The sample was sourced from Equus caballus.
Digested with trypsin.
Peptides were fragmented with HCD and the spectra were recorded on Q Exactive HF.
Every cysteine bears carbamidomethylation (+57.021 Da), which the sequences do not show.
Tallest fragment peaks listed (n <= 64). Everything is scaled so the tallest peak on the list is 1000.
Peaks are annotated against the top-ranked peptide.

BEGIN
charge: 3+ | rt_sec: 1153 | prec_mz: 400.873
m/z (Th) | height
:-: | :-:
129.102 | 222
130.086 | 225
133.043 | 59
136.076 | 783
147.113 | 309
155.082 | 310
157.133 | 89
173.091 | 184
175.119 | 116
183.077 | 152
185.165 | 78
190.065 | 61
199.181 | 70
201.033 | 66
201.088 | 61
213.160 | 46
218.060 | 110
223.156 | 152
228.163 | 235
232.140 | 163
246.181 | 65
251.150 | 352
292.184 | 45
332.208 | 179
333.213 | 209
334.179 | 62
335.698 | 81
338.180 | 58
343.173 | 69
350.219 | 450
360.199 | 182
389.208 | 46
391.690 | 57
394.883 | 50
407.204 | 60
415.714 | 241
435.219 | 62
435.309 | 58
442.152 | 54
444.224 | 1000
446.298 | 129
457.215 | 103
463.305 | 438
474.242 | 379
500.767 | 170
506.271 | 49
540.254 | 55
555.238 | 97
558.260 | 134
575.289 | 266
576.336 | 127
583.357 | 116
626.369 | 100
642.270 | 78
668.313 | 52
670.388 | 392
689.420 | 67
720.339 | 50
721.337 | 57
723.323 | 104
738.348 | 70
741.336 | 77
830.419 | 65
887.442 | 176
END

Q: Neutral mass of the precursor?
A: Taking the proton mass 1.00728 off the m/z and then multiplying by 3 gives 1199.597 Da.

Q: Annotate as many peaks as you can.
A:
  147.113 y1
  246.181 y2
  333.213 y3
  446.298 y4
  583.357 y5
  292.184 y5^2
  670.388 y6
  335.698 y6^2
  830.419 y7
  415.714 y7^2
  887.442 y8
  444.224 y8^2
  500.767 y9^2
  334.179 y9^3
  201.088 b2
  129.102 y1-H2O
  130.086 y1-NH3
  407.204 y7-NH3^2
  435.219 y8-H2O^2
  183.077 b2-H2O
  173.091 a2
  338.180 internal SHL
  442.152 internal GCSH
  133.043 imm(C(cam))

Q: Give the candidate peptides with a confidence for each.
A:
  EALGCSHLSVK, probability 99%
Apparently also in the isolation window: HLVIYTNQGR, charge 3, m/z 400.89; its peaks: y1 175.119, y2 232.140, b2 251.150, b3 350.219, y3 360.199, b4 463.305, y4 474.242, y5 575.289, b5 626.369